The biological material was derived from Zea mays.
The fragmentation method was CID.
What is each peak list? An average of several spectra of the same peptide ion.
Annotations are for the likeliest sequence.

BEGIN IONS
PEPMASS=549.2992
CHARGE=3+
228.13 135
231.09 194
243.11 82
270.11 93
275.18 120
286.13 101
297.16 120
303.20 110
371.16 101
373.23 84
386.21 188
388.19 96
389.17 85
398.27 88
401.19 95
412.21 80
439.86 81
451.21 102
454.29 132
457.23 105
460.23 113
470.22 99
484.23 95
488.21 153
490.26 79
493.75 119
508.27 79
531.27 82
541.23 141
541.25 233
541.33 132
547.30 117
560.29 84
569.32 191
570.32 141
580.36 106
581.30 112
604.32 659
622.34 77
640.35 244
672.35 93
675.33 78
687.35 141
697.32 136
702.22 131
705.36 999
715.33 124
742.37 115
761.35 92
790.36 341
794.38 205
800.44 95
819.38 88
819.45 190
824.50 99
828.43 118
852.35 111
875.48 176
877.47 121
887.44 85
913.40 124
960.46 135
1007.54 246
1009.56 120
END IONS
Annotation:
- y5, 547.30
- y6 +G, 604.32
- y7 +T, 705.36
- y9 +GI, 875.48
- b6, 569.32
- b7 +A, 640.35
- b9 +MG, 828.43
- y7-18, 687.35
- y8-18, 800.44
- b7-18, 622.34
- a6, 541.33
- int GVA, 228.13
- int DIG, 286.13
- int TGTE, 389.17
- b6 13C, 570.32
Potential peptides:
1. LADIGVAMGITGTEVAK (prob. 0.90)
Calculated mass: 1644.8757 Da | Intensity explained: 36% | Cleavages seen: 7 of 16 | Residues whose order the peaks leave open: L1-V6, T13-K17